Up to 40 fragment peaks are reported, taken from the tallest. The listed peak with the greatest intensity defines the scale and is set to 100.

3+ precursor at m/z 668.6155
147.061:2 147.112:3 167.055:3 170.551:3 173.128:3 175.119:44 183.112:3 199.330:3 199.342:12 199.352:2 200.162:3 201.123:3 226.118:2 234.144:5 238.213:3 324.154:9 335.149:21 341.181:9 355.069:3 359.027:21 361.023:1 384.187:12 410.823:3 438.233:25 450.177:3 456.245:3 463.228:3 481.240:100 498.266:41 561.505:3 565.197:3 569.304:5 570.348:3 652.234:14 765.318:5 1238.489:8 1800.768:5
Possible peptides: {"LSEANNHTNEEISDDC[Carbamidomethyl]R": "99%"}
Precursor mass error: -2.0 ppm
Cleavages seen: 8 of 16
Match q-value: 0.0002
Protein: Ubiquitin-like domain-containing protein (G4LVL0)
Peak annotations:
m/z 175.119: y1
m/z 335.149: y2
m/z 450.177: y3
m/z 565.197: y4
m/z 652.234: y5
m/z 765.318: y6
m/z 1238.489: y10
m/z 201.123: b2
m/z 183.112: b2-H2O
m/z 173.128: a2

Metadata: Organism of origin: Schistosoma mansoni. Recorded for this sample: material: esophageal fragment of adult worm; time: adult, 45 days after mouse infection. The proteins underwent trypsin digestion. Acquisition was done on Q Exactive HF.